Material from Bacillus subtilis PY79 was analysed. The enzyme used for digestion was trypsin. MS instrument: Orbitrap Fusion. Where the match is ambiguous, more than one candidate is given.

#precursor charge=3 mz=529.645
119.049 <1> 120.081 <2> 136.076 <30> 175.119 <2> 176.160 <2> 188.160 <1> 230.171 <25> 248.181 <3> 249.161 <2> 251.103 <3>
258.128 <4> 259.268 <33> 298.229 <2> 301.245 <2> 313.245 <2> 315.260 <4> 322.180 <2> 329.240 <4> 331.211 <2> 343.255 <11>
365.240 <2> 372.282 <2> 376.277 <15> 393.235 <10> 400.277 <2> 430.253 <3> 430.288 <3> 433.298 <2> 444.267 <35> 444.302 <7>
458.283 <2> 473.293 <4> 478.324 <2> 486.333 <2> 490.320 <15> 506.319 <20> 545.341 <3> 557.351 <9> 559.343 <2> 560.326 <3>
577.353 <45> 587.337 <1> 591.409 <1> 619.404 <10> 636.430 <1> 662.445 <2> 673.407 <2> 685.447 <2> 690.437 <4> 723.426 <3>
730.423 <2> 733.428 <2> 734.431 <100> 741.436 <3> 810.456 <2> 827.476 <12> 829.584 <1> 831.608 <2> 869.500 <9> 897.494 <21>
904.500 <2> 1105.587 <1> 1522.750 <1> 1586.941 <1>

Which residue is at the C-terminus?
K = lysine.

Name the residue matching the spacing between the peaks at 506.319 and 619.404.
A difference of 113.085 is observed; it matches leucine or isoleucine (L/I), residue mass 113.084.

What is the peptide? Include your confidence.
[+229.1629]-YLIDYLSNK[+229.1629] [near certain, 99%]

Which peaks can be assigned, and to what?
136.076,immonium Y
230.171,tag ion
365.240,a1
376.277,y1
393.235,b1
473.293,y2-NH3
478.324,a2
490.320,y2
506.319,b2
559.343,y3-H2O
560.326,y3-NH3
577.353,y3
591.409,a3
619.404,b3
673.407,y4-NH3
690.437,y4
734.431,b4
869.500,a5
897.494,b5

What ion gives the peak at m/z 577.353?
m/z 577.353, ion y3, the last 3 residues (SNK), charge 1+.

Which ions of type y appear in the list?
y1, y2, y3 and y4.